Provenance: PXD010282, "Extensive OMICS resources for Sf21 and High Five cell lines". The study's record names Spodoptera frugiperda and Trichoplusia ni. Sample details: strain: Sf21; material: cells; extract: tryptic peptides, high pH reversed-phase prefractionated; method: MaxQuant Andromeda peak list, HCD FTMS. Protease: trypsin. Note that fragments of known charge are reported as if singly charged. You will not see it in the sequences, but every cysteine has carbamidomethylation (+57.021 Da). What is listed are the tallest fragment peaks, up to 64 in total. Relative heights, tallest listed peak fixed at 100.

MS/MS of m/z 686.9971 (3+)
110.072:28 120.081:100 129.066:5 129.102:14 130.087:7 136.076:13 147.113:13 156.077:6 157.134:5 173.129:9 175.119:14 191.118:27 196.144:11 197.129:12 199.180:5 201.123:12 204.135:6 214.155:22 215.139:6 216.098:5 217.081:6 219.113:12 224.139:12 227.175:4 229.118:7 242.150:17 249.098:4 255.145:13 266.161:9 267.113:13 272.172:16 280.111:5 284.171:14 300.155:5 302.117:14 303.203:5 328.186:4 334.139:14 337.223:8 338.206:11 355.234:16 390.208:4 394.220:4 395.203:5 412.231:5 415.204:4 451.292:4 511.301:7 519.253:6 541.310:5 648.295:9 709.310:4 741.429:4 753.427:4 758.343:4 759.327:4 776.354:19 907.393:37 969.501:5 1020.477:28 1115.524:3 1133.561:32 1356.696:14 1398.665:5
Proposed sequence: FADLVDHEYSEEIVQHK
P(correct): 99%
PTMs: none | Monoisotopic mass: 2057.9694 Da | Precursor mass error: +0.0 ppm | Matched intensity: 40% | Bond coverage: 9 of 16 | Measured neutral mass: 2057.969 Da | Cleavage: one end was not made by the enzyme | Residues the ladder does not order: F1-A2, L4-D6, H7-Y9, S10-E11, E12-I13
Matched peaks: 110.072 Imm-H, 120.081 Imm-F, 129.102 y1-18, 130.087 y1-17, 136.076 Imm-Y, 147.113 y1, 191.118 a2, 219.113 b2, 266.161 y2-18, 284.171 y2, 300.155 int ADL, 328.186 int DLV, 334.139 b3, 394.220 y3-18, 395.203 y3-17, 412.231 y3, 511.301 y4, 753.427 y6, 969.501 y8, 1398.665 y11